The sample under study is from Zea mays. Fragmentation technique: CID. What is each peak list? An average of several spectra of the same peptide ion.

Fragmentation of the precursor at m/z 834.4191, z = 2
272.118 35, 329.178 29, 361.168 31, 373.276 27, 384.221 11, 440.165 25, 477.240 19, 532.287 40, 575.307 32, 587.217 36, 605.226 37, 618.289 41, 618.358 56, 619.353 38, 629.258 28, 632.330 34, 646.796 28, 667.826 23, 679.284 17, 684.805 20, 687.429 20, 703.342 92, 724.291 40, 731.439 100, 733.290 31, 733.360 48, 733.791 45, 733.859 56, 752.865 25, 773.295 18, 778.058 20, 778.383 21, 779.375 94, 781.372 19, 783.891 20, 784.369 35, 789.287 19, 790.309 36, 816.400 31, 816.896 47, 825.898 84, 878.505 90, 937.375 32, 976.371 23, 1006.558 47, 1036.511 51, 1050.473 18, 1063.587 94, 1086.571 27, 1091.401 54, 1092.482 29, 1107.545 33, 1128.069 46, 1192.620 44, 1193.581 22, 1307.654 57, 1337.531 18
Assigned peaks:
373.276  y_3
618.358  y_5
731.439  y_6
878.505  y_7
1006.558  y_8
1063.587  y_9
532.287  y_9++
1192.620  y_10
1307.654  y_11
733.360  y_13++
783.891  y_14++
361.168  b_4
605.226  b_6
790.309  b_8
937.375  b_9
1050.473  b_10
272.118  b_3-H2O
587.217  b_6-H2O
773.295  b_8-NH3
825.898  prec-NH3++
619.353  y_5 isotope
733.859  y_13++ isotope
Putative peptide: TTSADEGQFLNMLIK
Estimated confidence: 0.99
Mods: none; Elemental formula: C72H118N18O25S; Theoretical neutral mass: 1666.8236 Da; Explained intensity: 48%; Cleavages seen: 10 of 14